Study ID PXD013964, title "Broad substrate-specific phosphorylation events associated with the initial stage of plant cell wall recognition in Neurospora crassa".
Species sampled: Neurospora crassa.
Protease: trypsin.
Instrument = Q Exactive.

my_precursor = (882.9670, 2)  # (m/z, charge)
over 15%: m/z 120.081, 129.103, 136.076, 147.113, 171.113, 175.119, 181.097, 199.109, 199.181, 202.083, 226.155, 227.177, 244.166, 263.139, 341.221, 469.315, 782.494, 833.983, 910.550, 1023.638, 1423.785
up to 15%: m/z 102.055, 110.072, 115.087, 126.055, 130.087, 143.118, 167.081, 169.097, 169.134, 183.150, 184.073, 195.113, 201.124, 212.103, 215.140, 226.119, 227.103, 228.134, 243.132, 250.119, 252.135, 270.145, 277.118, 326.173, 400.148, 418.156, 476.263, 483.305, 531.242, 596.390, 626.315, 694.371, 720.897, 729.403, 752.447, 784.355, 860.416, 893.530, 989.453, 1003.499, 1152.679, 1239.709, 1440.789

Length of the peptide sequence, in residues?
Length: 15 residues.

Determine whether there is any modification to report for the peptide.
Yes. To report: phosphorylation on T13.

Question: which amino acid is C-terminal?
Lysine, K.

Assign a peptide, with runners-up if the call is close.
LINSSEIQSVLRT(+79.97)PK
Certainty: firm
Lower-ranked matches: none found

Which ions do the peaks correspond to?
147.113: y1 +K | 244.166: y2 +P | 694.371: y5 +LRT(+79.97) | 227.177: b2 +LI | 341.221: b3 +N | 129.103: y1-18 | 130.087: y1-17 | 226.155: y2-18 | 483.305: y4-98 | 596.390: y5-98 | 782.494: y7-98 | 910.550: y8-98 | 1023.638: y9-98 | 1152.679: y10-98 | 1239.709: y11-98 | 1440.789: y13-98 | 720.897: y13-98^2 | 626.315: b6-18 | 1423.785: b13-98 | 199.181: a2 | 833.983: parent-98^2 | 102.055: Imm-E